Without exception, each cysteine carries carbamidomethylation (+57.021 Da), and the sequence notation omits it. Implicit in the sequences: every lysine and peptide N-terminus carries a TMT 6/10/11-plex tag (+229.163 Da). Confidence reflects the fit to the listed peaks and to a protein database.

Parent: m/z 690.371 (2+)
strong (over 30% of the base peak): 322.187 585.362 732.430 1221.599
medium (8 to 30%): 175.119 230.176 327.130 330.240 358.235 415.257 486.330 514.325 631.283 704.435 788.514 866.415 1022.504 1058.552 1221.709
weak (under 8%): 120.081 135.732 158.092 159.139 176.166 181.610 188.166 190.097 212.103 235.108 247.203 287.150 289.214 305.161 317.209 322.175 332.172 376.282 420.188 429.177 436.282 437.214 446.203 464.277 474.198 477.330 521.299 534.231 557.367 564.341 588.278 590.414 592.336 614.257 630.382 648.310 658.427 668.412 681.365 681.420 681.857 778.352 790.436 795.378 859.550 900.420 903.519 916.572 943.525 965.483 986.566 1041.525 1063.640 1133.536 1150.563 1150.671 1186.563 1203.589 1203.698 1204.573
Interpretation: QGVAFPNDFR
Estimated probability: 99%
Mods: only the fixed ones; Molecular formula: C60[13C]4H95N16[15N]O17; Theoretical neutral mass: 1378.7196 Da; Matched intensity: 45%; Bonds covered: 8 of 9; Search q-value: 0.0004; Peptide ends: one end was not made by the enzyme; Residues the ladder does not order: P6-N7
Marked peaks: 120.081 = imm. F | 158.092 = y1-NH3 | 175.119 = y1 | 212.103 = int PN | 305.161 = y2-NH3 | 322.187 = y2 | 327.130 = int PND | 420.188 = y3-NH3 | 437.214 = y3 | 474.198 = int FPND | 534.231 = y4-NH3 | 631.283 = y5-NH3 | 648.310 = y5 | 681.365 = precursor-H2O(2+) | 681.857 = precursor-NH3(2+) | 732.430 = b5 | 778.352 = y6-NH3 | 795.378 = y6 | 866.415 = y7 | 943.525 = b7 | 965.483 = y8 | 1022.504 = y9 | 1041.525 = b8-NH3 | 1058.552 = b8

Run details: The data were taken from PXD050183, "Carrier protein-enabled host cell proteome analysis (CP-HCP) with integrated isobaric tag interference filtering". Source species: Escherichia coli. Sample conditions: strain: DH5-alpha; material: cell lysate digest; medium: LB broth. The protease used was trypsin. Fragmentation by HCD; spectra measured on Orbitrap Fusion.